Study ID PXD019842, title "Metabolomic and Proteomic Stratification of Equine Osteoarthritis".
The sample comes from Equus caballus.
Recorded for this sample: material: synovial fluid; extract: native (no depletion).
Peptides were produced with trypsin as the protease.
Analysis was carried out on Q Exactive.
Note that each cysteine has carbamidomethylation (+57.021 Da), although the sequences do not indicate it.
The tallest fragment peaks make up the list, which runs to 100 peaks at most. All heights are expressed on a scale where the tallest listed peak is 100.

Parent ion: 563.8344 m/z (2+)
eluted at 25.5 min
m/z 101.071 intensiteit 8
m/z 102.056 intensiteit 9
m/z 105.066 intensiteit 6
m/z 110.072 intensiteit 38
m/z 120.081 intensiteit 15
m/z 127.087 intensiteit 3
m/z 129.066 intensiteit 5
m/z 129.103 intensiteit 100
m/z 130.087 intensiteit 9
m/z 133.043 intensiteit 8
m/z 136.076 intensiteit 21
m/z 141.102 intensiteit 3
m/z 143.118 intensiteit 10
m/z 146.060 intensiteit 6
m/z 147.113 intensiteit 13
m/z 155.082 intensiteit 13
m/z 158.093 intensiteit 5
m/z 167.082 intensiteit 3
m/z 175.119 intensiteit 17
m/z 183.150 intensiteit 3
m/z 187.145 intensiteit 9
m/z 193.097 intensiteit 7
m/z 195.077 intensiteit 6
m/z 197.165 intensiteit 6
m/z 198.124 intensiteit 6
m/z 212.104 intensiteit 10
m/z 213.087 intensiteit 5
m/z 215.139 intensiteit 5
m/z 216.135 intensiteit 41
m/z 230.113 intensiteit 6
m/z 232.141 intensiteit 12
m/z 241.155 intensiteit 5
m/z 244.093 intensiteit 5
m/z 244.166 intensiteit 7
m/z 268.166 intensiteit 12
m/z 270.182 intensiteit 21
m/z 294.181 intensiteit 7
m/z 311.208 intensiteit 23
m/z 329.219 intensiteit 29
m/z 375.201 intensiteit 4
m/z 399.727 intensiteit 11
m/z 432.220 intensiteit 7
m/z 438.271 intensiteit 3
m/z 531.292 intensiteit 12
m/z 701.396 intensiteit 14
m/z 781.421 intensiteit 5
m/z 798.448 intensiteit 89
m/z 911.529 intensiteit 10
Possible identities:
  SKLPGIVAEGR (firm, 99%)
Elemental formula: C49H87N15O15; Calculated monoisotopic mass: 1125.6506 Da; Precursor mass error: +3.2 ppm; Bonds covered: 7 of 10; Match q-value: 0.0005; From protein: Antithrombin-III (SERPINC1, A0A9L0S3J2); Precursor neutral mass: 1125.654 Da
Fragment ions: 175.119 = y1; 232.141 = y2; 432.220 = y4; 531.292 = y5; 701.396 = y7; 798.448 = y8; 399.727 = y8(2+); 911.529 = y9; 216.135 = b2; 329.219 = b3; 158.093 = y1-NH3; 781.421 = y8-NH3; 198.124 = b2-H2O; 311.208 = b3-H2O; 127.087 = PG-CO internal; 155.082 = PG internal; 268.166 = LPG internal; 270.182 = GIV internal; 438.271 = PGIVA internal; 102.056 = imm. E